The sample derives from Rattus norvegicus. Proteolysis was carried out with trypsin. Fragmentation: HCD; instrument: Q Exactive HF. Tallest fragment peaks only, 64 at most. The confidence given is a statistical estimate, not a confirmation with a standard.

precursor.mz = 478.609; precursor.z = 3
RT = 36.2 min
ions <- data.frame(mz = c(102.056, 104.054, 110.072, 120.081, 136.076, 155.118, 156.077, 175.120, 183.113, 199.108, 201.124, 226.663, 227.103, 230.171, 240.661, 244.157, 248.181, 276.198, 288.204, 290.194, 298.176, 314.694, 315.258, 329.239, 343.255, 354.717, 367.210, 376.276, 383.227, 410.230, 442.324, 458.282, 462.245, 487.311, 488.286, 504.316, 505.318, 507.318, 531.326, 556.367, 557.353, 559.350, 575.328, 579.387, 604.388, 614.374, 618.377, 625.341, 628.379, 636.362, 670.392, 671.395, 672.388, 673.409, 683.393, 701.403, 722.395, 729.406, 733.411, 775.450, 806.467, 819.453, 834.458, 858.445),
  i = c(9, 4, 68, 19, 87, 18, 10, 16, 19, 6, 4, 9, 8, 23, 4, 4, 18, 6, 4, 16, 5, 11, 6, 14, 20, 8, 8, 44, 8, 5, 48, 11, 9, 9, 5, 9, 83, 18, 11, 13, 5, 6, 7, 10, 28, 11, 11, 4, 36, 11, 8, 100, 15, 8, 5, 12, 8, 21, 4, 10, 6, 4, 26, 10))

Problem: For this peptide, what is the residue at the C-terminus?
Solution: Residue: lysine (K).

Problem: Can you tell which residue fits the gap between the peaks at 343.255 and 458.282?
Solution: The gap equals 115.027 and corresponds to aspartate (D), which has a residue mass of 115.027.

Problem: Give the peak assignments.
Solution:
- y1 +K(tmt), 376.276
- y2 +M, 507.318
- y3 +E, 636.362
- y4 +P, 733.411
- y4++, 367.210
- b1 +(tmt)-L, 343.255
- b2 +D, 458.282
- b3 +V, 557.353
- b4 +G, 614.374
- b5 +S, 701.403
- b5-H2O, 683.393
- a1, 315.258
- a5, 673.409
- E immonium, 102.056
- M immonium, 104.054
- cleaved tag, 230.171

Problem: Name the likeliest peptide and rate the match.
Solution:
1. (tmt)-LDVGSPEMK(tmt) | high, 99%

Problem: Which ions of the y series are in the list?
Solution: y1, y2, y3 and y4.

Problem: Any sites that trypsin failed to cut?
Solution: Missed sites: 0.

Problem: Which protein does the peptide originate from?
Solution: B-cell receptor-associated protein (Bcap31, A0A0G2JXK2), residues 202 to 210.